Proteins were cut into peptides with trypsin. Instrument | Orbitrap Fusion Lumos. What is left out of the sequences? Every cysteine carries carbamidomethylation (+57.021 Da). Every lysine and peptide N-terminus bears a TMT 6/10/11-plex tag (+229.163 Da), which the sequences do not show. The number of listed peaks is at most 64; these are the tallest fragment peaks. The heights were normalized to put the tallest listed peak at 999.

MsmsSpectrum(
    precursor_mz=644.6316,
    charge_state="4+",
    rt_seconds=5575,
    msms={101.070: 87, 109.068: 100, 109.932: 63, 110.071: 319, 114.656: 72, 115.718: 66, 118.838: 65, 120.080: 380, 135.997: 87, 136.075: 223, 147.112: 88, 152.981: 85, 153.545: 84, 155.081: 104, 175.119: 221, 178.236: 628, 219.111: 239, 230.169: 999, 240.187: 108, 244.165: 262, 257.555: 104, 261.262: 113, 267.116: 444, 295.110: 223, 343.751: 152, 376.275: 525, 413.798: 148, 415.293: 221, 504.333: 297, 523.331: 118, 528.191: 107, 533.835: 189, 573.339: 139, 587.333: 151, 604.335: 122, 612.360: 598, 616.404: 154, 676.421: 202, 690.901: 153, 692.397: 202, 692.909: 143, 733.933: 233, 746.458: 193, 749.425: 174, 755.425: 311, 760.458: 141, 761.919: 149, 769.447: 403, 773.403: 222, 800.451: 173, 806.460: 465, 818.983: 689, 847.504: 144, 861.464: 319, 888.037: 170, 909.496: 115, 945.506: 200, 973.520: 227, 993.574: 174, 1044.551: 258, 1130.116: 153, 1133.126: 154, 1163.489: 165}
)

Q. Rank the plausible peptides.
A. VKPAPDETSFSEALLKR, 99%

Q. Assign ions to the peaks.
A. 120.080 immonium F; 175.119 y1; 230.169 intact tag; 343.751 b2(2+); 415.293 y5(2+); 523.331 y7(2+); 533.835 b6(2+); 690.901 y10(2+); 692.397 b9(2+); 755.425 y11(2+); 861.464 y13(2+); 909.496 b13(2+); 945.506 y15(2+)